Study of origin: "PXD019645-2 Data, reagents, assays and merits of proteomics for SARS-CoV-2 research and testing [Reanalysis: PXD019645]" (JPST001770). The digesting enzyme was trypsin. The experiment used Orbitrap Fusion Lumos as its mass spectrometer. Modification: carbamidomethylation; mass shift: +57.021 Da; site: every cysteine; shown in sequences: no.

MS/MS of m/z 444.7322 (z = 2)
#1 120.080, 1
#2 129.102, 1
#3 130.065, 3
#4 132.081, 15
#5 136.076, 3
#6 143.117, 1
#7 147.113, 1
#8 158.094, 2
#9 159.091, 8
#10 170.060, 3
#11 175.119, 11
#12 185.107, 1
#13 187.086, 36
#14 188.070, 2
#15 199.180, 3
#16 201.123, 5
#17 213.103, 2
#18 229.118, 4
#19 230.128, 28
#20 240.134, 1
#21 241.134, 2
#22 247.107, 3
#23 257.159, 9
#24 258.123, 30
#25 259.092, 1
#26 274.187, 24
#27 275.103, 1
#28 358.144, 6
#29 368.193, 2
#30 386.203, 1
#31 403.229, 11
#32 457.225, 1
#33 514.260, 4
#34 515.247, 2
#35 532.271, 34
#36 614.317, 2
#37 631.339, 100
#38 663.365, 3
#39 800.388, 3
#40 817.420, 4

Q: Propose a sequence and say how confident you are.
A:
1) AWVEEVR - very strong

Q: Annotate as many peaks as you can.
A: [(631.339, "y5"), (532.271, "y4"), (258.123, "b2"), (230.128, "a2"), (274.187, "y2"), (175.119, "y1"), (403.229, "y3"), (257.159, "y2-NH3"), (159.091, "imm. W"), (201.123, "internal VE-CO"), (229.118, "internal VE"), (817.420, "y6"), (514.260, "y4-H2O"), (800.388, "y6-NH3"), (158.094, "y1-NH3"), (614.317, "y5-NH3"), (515.247, "y4-NH3"), (259.092, "internal EE"), (386.203, "y3-NH3"), (457.225, "internal VEEV")]

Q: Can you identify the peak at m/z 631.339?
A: mz=631.339; ion=y5; description=the last 5 residues (VEEVR), charge 1+

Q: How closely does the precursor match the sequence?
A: The m/z should be 444.7323 in theory, so the error is -0.3 ppm.